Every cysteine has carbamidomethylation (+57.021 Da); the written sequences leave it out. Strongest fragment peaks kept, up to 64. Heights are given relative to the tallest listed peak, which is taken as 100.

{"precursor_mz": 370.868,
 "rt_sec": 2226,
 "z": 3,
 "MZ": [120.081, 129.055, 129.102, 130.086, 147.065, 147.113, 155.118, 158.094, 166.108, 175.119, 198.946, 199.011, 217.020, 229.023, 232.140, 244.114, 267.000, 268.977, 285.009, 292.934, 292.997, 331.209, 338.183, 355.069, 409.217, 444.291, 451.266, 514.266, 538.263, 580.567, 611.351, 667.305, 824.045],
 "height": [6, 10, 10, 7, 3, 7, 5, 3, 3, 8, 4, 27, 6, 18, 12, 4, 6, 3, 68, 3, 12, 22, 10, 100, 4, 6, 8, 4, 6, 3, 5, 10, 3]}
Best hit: SLHAEELVGR
Chance of being right: 0.99
Not ruled out: none close
PTMs: none
Monoisotopic mass: 1109.5829 Da
Cleavages seen: 7 of 9
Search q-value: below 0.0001
Protein: Tuberin (TSC2, P49815)
Residues: 1346-1355
Annotated peaks: y(1) (175.119); y(2) (232.140); y(3) (331.209); y(3)^2 (166.108); y(4) (444.291); b(3) (338.183); b(4) (409.217); b(5) (538.263); b(6) (667.305); y(1)-17 (158.094)

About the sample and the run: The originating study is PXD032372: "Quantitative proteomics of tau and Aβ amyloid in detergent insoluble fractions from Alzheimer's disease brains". Species: Homo sapiens. Experimental condition: material: frontal cortex; clinical group: Alzheimer's disease. The proteins had been digested by trypsin. Tandem mass spectra were obtained on Orbitrap Eclipse by means of HCD fragmentation.